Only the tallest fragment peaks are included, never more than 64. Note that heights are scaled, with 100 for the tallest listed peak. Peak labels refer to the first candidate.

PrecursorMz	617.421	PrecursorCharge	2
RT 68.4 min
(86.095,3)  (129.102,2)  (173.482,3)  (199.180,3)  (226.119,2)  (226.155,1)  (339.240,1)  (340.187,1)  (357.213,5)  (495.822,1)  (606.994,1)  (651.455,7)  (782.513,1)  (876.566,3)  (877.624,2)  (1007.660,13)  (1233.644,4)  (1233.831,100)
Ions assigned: 86.095 imm L/I; 199.180 a2+; 340.187 y3-NH3+; 357.213 y3+; 495.822 y9-NH3++; 782.513 y7+; 877.624 b8+; 1007.660 y9+; 1233.831 precursor+
Top candidate: ILPKIKAIPQL
Assignment confidence: 0.90
Elemental formula: C60H108N14O13; Calculated mass: 1232.8220 Da; Backbone bonds with an ion: 3 of 10; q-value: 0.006; Protein match: Large ribosomal subunit protein eL6 (RPL6, Q02878); Protein's organism: Homo sapiens; Neutral mass: 1232.827 Da

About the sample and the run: Sample: Homo sapiens. Sample conditions: run type: fraction series; strain: SK-N-MC expressing HLA-A*02:01; material: cells; health: Ewing sarcoma; treatment: untreated; extract: HLA class I peptides (bb7.2 immunoprecipitation); fraction: 6. The workflow contained no protease digestion step. Mass spectrometer used: Orbitrap Fusion.